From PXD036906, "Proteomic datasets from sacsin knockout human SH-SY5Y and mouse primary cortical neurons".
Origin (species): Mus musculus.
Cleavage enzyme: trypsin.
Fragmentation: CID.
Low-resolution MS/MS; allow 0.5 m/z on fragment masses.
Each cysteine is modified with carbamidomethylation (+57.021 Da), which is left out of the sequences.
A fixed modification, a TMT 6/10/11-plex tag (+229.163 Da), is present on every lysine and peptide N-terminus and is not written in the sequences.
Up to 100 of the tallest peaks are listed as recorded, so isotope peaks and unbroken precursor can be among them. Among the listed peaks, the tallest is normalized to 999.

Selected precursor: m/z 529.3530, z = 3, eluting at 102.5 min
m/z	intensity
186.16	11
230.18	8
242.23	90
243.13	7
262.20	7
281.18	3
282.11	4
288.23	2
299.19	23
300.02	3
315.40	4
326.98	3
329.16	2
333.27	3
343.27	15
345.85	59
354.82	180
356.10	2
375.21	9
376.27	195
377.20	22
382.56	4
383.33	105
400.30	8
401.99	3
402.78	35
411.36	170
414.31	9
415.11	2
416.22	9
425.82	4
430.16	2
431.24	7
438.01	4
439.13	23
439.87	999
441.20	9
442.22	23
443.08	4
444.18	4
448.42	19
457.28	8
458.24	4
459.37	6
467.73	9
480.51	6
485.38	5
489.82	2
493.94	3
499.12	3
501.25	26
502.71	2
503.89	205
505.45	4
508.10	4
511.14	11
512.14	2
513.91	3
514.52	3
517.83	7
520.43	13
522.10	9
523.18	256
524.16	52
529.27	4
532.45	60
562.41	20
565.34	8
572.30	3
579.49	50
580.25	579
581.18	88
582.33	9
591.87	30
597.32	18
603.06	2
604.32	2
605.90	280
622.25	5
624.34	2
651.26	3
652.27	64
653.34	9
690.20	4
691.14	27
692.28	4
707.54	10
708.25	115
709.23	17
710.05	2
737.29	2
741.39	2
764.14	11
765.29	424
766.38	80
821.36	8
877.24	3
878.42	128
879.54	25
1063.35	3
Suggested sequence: VIPLIIQGFK (prob. 99%)
Molecular formula: C72[13C]8H134N14[15N]2O16 | Share of listed intensity explained: 83% | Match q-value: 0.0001 | From protein: Selenide, water dikinase 1 (Sephs1, Q8BH69) | Residues: 140-149 | Organism: Mus musculus
Fragment annotation:
376.27	y1+
523.18	y2+
580.25	y3+
708.25	y4+
354.82	y4++
411.36	y5++
442.22	b2+
652.27	b4+
765.29	b5+
383.33	b5++
878.42	b6+
439.87	b6++
503.89	b7++
532.45	b8++
605.90	b9++
377.20	y1+ isotope
443.08	b2+ isotope
581.18	y3+ isotope
653.34	b4+ isotope
709.23	y4+ isotope
766.38	b5+ isotope
879.54	b6+ isotope